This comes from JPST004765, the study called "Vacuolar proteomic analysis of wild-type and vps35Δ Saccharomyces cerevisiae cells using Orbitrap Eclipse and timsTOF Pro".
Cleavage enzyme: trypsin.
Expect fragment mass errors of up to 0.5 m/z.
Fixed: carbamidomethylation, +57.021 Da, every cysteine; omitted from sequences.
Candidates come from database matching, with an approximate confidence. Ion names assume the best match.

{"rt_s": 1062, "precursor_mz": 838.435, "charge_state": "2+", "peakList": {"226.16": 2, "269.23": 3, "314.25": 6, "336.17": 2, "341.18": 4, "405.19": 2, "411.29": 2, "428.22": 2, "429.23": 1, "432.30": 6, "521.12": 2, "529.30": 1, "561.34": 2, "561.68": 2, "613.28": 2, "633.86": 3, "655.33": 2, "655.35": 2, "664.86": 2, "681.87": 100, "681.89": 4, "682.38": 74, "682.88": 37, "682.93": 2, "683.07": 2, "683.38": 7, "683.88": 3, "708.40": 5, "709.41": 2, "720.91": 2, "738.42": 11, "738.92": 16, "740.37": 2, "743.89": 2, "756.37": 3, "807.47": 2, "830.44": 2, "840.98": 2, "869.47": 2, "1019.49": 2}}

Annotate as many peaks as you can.
y4 = 432.30; y5 +E = 561.34; y6 +F = 708.40; y12(2+) = 681.87; y13(2+) +I = 738.42; b3 +SII = 314.25; b8 = 869.47; y6 isotope = 709.41

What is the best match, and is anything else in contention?
1. SIIPQDSQVFEGTVR (near certain, 99%)

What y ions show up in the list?
y4, y5, y6, y12 and y13.

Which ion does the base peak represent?
Peak at m/z 681.87, assigned y12(2+): the last 12 residues (PQDSQVFEGTVR), charge 2+.

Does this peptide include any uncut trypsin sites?
None.